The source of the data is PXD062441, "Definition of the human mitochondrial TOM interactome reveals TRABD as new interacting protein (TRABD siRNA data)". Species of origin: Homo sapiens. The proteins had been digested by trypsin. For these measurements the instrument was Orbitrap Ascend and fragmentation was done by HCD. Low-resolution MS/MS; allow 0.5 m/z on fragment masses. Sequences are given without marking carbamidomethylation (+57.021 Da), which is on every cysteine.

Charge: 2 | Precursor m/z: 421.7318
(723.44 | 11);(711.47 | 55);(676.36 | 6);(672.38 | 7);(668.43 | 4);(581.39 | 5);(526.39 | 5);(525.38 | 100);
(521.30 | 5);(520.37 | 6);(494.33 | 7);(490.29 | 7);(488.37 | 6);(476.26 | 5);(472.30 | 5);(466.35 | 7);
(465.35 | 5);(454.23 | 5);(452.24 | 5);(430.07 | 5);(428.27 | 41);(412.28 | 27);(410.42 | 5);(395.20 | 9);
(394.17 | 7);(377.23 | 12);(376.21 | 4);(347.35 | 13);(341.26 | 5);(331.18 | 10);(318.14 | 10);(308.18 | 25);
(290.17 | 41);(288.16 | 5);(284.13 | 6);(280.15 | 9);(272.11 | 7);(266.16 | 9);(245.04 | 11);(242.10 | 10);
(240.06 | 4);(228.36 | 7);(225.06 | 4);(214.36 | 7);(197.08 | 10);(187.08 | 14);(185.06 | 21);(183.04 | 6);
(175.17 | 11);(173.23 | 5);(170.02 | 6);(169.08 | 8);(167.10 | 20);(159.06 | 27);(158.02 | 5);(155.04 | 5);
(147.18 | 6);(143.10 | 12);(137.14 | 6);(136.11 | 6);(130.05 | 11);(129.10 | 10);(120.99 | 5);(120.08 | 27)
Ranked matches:
1. WMAVLGR[+10.0083] (80%)
Explained peaks: y1 at 185.06 | y2 at 242.10 | y4 at 454.23 | y5 at 525.38 | b2 at 318.14 | b4 at 488.37 | y1-H2O at 167.10 | y2-NH3 at 225.06 | a2 at 290.17 | y5+i at 526.39